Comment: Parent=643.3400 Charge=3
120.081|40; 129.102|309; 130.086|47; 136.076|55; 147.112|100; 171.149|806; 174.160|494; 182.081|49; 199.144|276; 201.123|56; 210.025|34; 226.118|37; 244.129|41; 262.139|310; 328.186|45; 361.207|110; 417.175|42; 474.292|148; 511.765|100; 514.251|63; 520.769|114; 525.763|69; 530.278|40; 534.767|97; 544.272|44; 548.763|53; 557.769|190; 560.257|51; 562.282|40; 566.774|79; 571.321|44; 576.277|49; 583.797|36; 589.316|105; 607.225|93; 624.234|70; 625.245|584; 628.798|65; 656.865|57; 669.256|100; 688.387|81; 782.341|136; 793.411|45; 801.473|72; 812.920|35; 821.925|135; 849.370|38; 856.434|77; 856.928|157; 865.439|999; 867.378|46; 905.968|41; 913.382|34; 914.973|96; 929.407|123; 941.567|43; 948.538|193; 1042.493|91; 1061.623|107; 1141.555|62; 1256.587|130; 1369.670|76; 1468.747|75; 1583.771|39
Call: VVSGGTDNHLFLVDLVDK
How sure: confident, 99%
Other possibilities: none close
Mass error: -3.6 ppm | Matched intensity: 55% | Cleavages seen: 14 of 17 | Order not shown by the fragments: G5-D7, N8-H9
Peak labels: y16++ (865.439); a2+ (171.149); y2+ (262.139); y1-H2O+ (129.102); b2+ (199.144); y8+ (948.538); y16-NH3++ (856.928); y4+ (474.292); y15++ (821.925); y3+ (361.207); y9+ (1061.623); y5+ (589.316); y1+ (147.112); y17++ (914.973); y6+ (688.387); y16-H2O++ (856.434); y7+ (801.473); y11++ (656.865); y1-NH3+ (130.086); y14++ (793.411); int. LVD (328.186); y17-H2O++ (905.968); y2-H2O+ (244.129); immonium F (120.081); y15-H2O++ (812.920)

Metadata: Cleaved with trypsin. Instrument = Q Exactive HF.